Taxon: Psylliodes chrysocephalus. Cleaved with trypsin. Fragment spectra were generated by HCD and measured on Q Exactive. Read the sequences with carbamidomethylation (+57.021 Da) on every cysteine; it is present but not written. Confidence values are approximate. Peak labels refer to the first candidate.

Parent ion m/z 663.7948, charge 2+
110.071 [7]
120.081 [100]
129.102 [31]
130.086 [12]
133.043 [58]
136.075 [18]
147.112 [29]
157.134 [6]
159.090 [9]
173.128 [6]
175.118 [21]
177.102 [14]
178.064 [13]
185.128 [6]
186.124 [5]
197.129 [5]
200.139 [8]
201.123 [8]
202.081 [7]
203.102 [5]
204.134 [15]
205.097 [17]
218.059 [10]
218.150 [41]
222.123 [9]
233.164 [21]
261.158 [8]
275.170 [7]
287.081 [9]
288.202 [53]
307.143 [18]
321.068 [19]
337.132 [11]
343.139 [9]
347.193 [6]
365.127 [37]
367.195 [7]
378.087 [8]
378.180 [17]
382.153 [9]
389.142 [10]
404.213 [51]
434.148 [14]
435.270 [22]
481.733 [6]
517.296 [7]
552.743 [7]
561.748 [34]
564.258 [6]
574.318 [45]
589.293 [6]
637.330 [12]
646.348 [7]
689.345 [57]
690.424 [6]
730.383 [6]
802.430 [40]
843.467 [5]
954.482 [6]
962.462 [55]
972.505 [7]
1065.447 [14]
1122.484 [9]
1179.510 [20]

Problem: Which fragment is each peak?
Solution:
mz,ion
147.112,y1+ +K
218.150,y2+ +A
347.193,y3+ +E
404.213,y4+ +G
517.296,y5+ +I
574.318,y6+ +G
689.345,y7+ +D
802.430,y8+ +L
962.462,y9+ +C
481.733,y9++
1122.484,y10+ +C
561.748,y10++
1179.510,y11+ +G
205.097,b2+ +FG
365.127,b3+ +C
129.102,y1-H2O+
130.086,y1-NH3+
200.139,y2-H2O+
201.123,y2-NH3+
552.743,y10-H2O++
177.102,a2+
337.132,a3+
218.059,internal GC
321.068,internal CC
378.087,internal GCC
120.081,immonium F
133.043,immonium C(cam)

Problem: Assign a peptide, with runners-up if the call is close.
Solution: FGCCLDGIGEAK
Probability: 99%